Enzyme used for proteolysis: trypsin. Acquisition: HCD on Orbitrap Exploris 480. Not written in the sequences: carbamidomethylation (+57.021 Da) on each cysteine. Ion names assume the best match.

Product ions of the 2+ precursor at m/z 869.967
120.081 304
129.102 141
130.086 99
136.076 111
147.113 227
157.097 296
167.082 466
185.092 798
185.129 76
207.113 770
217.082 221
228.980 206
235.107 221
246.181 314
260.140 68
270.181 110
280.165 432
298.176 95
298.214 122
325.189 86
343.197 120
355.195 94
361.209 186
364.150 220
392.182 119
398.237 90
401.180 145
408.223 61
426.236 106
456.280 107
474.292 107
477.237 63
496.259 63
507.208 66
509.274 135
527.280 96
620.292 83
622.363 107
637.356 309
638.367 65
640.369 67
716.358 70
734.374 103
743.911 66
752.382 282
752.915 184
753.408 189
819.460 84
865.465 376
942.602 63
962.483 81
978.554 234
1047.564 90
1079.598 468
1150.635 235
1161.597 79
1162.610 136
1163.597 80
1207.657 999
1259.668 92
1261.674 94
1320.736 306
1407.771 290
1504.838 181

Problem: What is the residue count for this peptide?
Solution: 16 amino acid residues.

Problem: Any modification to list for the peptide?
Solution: No, none to report.

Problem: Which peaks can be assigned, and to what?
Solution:
m/z 147.113: y1
m/z 246.181: y2
m/z 361.209: y3
m/z 474.292: y4
m/z 637.356: y5
m/z 752.382: y6
m/z 865.465: y7
m/z 978.554: y8
m/z 1079.598: y9
m/z 1150.635: y10
m/z 1207.657: y11
m/z 1320.736: y12
m/z 1407.771: y13
m/z 1504.838: y14
m/z 752.915: y14++
m/z 235.107: b2
m/z 129.102: y1-H2O
m/z 130.086: y1-NH3
m/z 343.197: y3-H2O
m/z 456.280: y4-H2O
m/z 734.374: y6-H2O
m/z 743.911: y14-H2O++
m/z 401.180: b4-H2O
m/z 207.113: a2
m/z 157.097: int. PS-CO
m/z 167.082: int. PS-H2O
m/z 185.092: int. PS
m/z 280.165: int. PSI-H2O
m/z 298.176: int. PSI
m/z 355.195: int. PSIG
m/z 392.182: int. IDY
m/z 426.236: int. PSIGA
m/z 507.208: int. DYLD
m/z 527.280: int. PSIGAT
m/z 120.081: imm(F)
m/z 136.076: imm(Y)

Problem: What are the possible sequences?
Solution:
1. SFPSIGATIIDYLDVK | 0.99

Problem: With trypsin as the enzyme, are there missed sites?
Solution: None were missed.